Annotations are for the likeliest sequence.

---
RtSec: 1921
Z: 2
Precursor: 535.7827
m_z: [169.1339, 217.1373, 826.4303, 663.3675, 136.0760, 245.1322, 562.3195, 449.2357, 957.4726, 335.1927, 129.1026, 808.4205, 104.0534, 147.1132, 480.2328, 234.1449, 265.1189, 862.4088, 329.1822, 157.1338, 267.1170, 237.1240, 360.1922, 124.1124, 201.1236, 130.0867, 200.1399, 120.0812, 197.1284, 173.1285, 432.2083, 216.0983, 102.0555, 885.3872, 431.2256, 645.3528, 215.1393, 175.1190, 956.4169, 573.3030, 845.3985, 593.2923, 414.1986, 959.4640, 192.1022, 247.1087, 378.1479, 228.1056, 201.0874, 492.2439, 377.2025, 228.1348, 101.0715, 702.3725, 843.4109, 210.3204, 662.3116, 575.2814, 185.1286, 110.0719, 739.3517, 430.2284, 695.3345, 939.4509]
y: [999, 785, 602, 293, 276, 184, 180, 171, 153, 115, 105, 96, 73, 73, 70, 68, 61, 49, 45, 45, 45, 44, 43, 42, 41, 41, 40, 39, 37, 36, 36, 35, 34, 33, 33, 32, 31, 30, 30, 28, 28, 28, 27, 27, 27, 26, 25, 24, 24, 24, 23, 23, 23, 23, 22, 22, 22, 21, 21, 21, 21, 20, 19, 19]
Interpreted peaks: 147.1132: y1 +K, 234.1449: y2 +S, 335.1927: y3 +T, 449.2357: y4 +N, 562.3195: y5 +L, 663.3675: y6 +T, 826.4303: y7 +Y, 957.4726: y8 +M, 245.1322: b2 +LM, 129.1026: y1-H2O, 130.0867: y1-NH3, 431.2256: y4-H2O, 432.2083: y4-NH3, 645.3528: y6-H2O, 808.4205: y7-H2O, 217.1373: a2, 197.1284: internal TL-H2O, 200.1399: internal LN-CO, 215.1393: internal TL, 216.0983: internal NT, 228.1348: internal LN, 237.1240: internal YT-CO, 247.1087: internal YT-H2O, 265.1189: internal YT, 329.1822: internal TLN, 430.2284: internal TLNT, 492.2439: internal YTLN, 104.0534: Imm-M, 136.0760: Imm-Y
Proposed peptides: {"LMYTLNTSK": "99%"}
PTMs: none
Chemical formula: C47H79N11O15S
Monoisotopic mass: 1069.5478 Da
Precursor mass error: +2.9 ppm
Matched intensity: 65%
Cleavages seen: 8 of 8
Protein: Lethal(2) giant larvae protein homolog 1-like isoform X1 (LOC116296285, A0A6P8I5D4)
Position in protein: 452-460
Cleavage: one end was not made by the enzyme

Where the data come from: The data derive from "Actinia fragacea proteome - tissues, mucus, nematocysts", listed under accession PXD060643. Organism: Actinia fragacea. Recorded for this sample: extract: SDT buffer protein extract, trypsin digest. Digestion of the proteins employed trypsin. The measurements used Q Exactive HF as the mass spectrometer and HCD for fragmentation.